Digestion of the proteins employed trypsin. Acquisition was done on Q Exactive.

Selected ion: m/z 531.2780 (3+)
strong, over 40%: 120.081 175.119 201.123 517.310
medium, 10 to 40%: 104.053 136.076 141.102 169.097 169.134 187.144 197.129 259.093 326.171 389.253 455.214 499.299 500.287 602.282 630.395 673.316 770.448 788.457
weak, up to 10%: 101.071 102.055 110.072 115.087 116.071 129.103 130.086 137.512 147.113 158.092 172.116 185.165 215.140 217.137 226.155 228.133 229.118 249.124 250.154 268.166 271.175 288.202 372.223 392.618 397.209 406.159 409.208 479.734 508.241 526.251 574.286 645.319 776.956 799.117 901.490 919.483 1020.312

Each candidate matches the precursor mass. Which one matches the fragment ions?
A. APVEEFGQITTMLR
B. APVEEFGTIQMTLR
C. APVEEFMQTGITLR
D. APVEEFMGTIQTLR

D, peptide APVEEFMGTIQTLR. How many b and y ions does each candidate match? 7 for A, 8 for B, 9 for C and 11 for D.

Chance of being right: 99%
Assigned peaks: imm(Q) 101.071 | imm(E) 102.055 | imm(M) 104.053 | imm(F) 120.081 | a2+ 141.102 | y1-NH3+ 158.092 | b2+ 169.097 | int(PV-CO) 169.134 | y1+ 175.119 | int(TI-CO) 187.144 | int(PV) 197.129 | int(VE-CO) 201.123 | int(TI) 215.140 | int(VE) 229.118 | b3-H2O+ 250.154 | int(EE) 259.093 | b3+ 268.166 | y2-NH3+ 271.175 | y2+ 288.202 | int(PVE) 326.171 | y3-NH3+ 372.223 | y3+ 389.253 | b4+ 397.209 | int(EEF) 406.159 | int(PVEE) 455.214 | y4-H2O+ 499.299 | y4-NH3+ 500.287 | b5-H2O+ 508.241 | y4+ 517.310 | b5+ 526.251 | int(PVEEF) 602.282 | y5+ 630.395 | b6+ 673.316 | y7-H2O+ 770.448 | y7+ 788.457 | y8-H2O+ 901.490